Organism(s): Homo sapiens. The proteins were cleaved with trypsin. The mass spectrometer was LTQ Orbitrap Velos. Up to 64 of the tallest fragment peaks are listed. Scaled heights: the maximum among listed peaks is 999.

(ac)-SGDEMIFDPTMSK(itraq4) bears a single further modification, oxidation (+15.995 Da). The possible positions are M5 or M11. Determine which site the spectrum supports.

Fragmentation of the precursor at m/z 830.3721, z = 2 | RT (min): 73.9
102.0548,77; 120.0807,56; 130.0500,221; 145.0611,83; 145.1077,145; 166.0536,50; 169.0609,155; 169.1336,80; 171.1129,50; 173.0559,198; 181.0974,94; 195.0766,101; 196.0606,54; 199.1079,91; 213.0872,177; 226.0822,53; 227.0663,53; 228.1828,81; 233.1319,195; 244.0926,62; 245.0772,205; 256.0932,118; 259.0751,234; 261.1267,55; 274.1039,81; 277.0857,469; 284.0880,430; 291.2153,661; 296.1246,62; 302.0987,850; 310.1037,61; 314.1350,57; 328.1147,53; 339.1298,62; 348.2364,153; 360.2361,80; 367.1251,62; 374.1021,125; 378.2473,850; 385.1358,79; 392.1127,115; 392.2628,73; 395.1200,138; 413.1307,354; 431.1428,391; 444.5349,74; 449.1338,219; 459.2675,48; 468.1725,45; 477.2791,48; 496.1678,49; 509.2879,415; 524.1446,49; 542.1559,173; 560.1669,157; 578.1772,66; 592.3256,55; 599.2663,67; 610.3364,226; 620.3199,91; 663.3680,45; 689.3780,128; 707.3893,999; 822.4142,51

y(3) at 509.2879, y(4) at 610.3364 and y(5) at 707.3893 can be matched with the modification on M5, but not with it on M11. (ac)-SGDEM(ox)IFDPTMSK(itraq4), with M5 as the site.

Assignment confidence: 99%
Fragment annotation: y(5) = 707.3893; b(3) = 302.0987; y(2) = 378.2473; y(1) = 291.2153; internal-EM(ox) = 277.0857; b(3)-H2O = 284.0880; y(3) = 509.2879; b(4) = 431.1428; b(4)-H2O = 413.1307; internal-EM(ox)-H2O = 259.0751; y(4) = 610.3364; b(1) = 130.0500; internal-GDEM(ox) = 449.1338; internal-DE = 245.0772; internal-GD = 173.0559; internal-M(ox)I-CO = 233.1319; internal-DP = 213.0872; b(5)-H2O = 560.1669; b(2)-H2O = 169.0609; intact tag = 145.1077; y(5)-H2O = 689.3780; internal-DEM(ox)-H2O = 374.1021; internal-DEM(ox) = 392.1127; internal-PT-H2O = 181.0974; internal-PT = 199.1079; internal-GD-CO = 145.0611; a(3) = 274.1039; y(2)-H2O = 360.2361; a(1) = 102.0548; b(5) = 578.1772; internal-DPT-H2O = 296.1246; internal-DPT = 314.1350; immonium F = 120.0807; internal-M(ox)I = 261.1267; y(4)-H2O = 592.3256; internal-DE-H2O = 227.0663; y(6) = 822.4142; internal-PT-CO = 171.1129